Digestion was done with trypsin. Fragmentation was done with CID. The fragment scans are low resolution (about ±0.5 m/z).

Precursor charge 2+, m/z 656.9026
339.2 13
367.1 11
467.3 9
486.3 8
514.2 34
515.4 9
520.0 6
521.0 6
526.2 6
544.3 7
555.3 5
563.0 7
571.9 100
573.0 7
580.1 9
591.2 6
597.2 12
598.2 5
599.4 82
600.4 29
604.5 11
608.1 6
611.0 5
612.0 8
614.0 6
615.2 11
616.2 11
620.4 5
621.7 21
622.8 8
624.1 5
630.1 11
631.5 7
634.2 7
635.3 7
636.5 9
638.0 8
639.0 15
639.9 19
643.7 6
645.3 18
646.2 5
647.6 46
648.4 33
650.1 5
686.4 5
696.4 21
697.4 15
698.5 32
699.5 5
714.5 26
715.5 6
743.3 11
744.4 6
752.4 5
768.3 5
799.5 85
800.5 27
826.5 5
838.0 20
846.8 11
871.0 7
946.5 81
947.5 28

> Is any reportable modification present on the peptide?
No, nothing to report.

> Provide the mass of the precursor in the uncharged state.
1311.791 Da, the result of (m/z minus 1.00728) times 2.

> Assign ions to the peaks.
599.4: y5
698.5: y6
799.5: y7
946.5: y8
571.9: y10^2
367.1: b4
514.2: b5
615.2: b6
714.5: b7
696.4: b7-H2O
339.2: a4
486.3: a5
686.4: a7
647.6: prec-H2O^2
600.4: y5 iso1
699.5: y6 iso1
715.5: b7 iso1
800.5: y7 iso1
947.5: y8 iso1

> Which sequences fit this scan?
{"LGPVFTVPILTR": "secure, 99%"}

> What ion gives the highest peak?
Peak at m/z 571.9, assigned y10^2: the last 10 residues (PVFTVPILTR), charge 2+.

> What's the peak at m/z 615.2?
m/z 615.2, ion b6, the first 6 residues (LGPVFT), charge 1+.